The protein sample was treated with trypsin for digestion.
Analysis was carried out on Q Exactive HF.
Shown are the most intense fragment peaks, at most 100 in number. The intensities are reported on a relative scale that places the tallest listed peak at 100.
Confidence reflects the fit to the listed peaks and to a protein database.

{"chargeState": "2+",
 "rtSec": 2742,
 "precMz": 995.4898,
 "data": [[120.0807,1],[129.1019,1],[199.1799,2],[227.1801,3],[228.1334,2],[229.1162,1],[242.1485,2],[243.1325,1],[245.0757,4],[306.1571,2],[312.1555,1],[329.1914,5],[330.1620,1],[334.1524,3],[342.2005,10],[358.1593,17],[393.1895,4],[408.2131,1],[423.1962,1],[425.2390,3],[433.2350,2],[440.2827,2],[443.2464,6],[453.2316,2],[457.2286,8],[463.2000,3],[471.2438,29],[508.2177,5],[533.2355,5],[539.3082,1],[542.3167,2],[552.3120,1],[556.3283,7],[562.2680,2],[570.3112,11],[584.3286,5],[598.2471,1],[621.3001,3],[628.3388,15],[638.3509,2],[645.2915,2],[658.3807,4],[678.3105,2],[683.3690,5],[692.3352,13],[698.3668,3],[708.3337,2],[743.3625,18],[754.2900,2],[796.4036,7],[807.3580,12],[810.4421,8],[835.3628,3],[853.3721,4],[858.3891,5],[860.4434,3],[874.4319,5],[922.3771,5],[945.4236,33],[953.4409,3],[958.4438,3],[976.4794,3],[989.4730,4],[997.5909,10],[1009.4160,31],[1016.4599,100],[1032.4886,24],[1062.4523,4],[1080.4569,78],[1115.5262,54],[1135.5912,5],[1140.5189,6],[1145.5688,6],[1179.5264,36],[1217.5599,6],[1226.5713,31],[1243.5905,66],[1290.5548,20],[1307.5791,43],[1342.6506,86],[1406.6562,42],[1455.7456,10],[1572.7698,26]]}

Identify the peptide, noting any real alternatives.
ILDEIVQVASDDAIDM(+15.99)AR - firm

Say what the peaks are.
y10-CH4SO 1016.4599, y13-CH4SO 1342.6506, y10 1080.4569, y12-CH4SO 1243.5905, y11-CH4SO 1115.5262, y12 1307.5791, y13 1406.6562, y11 1179.5264, y9-CH4SO 945.4236, y9 1009.4160, b4 471.2438, y12-NH3 1290.5548, y7-CH4SO 743.3625, internal LDE 358.1593, y6-CH4SO 628.3388, y6 692.3352, y7 807.3580, y14-CH4SO 1455.7456, b3 342.2005, internal DEIV 457.2286, a5 556.3283, a4 443.2464, b5 584.3286, y8-CH4SO 858.3891, y3-CH4SO 329.1914, y8 922.3771, y4 508.2177, y10-H2O 1062.4523, y3 393.1895, y5 621.3001, internal IVQV 440.2827, a2 199.1799, y12-H2O++ 645.2915, b4-H2O 453.2316

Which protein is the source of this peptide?
Cysteine synthase (A6XGU8, Polytomella parva), residues 13 to 30.

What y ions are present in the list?
y3, y4, y5, y6, y7, y8, y9, y10, y11, y12 and y13.

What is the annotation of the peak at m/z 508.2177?
m/z: 508.2177 | Ion: y4 | Description: the last 4 residues (DMAR), charge 1+